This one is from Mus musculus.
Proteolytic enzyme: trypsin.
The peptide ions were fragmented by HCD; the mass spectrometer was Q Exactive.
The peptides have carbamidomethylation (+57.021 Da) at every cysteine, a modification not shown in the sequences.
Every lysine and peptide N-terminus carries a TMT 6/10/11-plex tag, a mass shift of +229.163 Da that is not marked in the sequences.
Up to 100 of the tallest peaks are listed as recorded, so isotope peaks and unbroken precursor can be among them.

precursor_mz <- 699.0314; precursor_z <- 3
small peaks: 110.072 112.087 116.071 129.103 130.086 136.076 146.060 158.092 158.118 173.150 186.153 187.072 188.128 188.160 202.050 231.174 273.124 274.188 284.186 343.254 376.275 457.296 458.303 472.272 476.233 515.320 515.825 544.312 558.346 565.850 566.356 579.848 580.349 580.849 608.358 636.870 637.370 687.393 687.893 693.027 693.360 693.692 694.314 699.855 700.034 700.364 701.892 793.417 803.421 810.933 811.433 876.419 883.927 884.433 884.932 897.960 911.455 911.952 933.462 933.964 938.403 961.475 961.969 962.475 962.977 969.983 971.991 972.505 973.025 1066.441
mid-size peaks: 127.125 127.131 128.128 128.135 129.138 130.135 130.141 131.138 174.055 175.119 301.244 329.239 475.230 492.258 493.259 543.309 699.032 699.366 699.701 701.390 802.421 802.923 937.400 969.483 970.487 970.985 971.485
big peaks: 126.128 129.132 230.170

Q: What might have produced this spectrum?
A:
1. VQTKNEGGESDW[Dioxidation]VR - 90%

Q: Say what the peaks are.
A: 112.087 imm. R-NH3, 126.128 reporter ion, 127.125 reporter ion, 127.131 reporter ion, 128.128 reporter ion, 128.135 reporter ion, 129.132 reporter ion, 129.138 reporter ion, 130.135 reporter ion, 130.141 reporter ion, 131.138 reporter ion, 158.092 y1-NH3, 175.119 y1, 187.072 internal EG, 230.170 whole tag, 231.174 whole tag iso1, 274.188 y2, 301.244 a1, 329.239 b1, 457.296 b2, 475.230 y3-NH3, 476.233 y3-NH3 iso1, 492.258 y3, 493.259 y3 iso1, 558.346 b3, 579.848 b6++, 580.349 b6++ iso1, 580.849 b6++ iso2, 608.358 b7++, 636.870 b8++, 637.370 b8++ iso1, 693.027 prec-H2O+++, 693.360 prec-NH3+++, 693.692 prec-NH3+++ iso1, 694.314 y5, 699.032 prec+++, 699.366 prec+++ iso1, 699.701 prec+++ iso2, 700.034 prec+++ iso3, 701.390 b9++, 701.892 b9++ iso1, 793.417 b11-H2O++, 802.421 b11++, 802.923 b11++ iso1, 803.421 b11++ iso2, 883.927 y13++, 884.433 y13++ iso1, 911.455 b12++, 911.952 b12++ iso1, 937.400 y8, 938.403 y8 iso1, 1066.441 y9

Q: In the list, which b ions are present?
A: b1, b2, b3, b6, b7, b8, b9, b11 and b12.

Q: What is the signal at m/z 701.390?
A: The identity of the m/z 701.390 peak is b9++: the first 9 residues (VQTKNEGGE), charge 2+.

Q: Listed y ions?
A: y1, y2, y3, y5, y8, y9 and y13.